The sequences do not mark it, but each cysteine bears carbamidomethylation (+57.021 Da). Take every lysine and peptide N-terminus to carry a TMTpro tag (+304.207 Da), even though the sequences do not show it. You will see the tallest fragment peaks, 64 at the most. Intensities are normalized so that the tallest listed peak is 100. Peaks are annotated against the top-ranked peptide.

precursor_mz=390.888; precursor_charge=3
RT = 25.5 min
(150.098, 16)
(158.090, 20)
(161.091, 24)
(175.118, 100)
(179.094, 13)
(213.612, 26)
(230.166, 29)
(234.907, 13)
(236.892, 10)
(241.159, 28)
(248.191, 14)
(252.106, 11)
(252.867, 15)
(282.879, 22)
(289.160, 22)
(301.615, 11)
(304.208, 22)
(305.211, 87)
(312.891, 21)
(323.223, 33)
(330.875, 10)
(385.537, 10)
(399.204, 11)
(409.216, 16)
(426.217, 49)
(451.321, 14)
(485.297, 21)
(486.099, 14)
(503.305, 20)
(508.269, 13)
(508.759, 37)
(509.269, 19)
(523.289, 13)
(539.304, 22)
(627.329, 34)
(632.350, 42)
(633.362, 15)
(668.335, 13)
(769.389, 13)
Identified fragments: [(175.118, "y(1) +R"), (289.160, "y(2) +N"), (426.217, "y(3) +H"), (213.612, "y(3)^2+"), (539.304, "y(4) +I"), (668.335, "y(5) +E"), (769.389, "y(6) +T"), (503.305, "b(2) +PT"), (632.350, "b(3) +E"), (158.090, "y(1)-17"), (485.297, "b(2)-18"), (305.211, "cleaved tag")]
Peptide: PTEIHNR
ID confidence: 0.99
Chemical formula: C44[13C]7H84N14[15N]2O15 | Monoisotopic mass: 1169.6478 Da | Share of listed intensity explained: 47% | Measured neutral mass: 1169.642 Da | Residues whose order the peaks leave open: none

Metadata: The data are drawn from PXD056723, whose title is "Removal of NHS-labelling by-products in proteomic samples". Species in the dataset: Homo sapiens and Bos taurus. Sample conditions: strain: Expi293; material: cell line tryptic peptides; treatment: Tris quench. The peptides come from proteins digested with trypsin. Instrument: Orbitrap Ascend, HCD.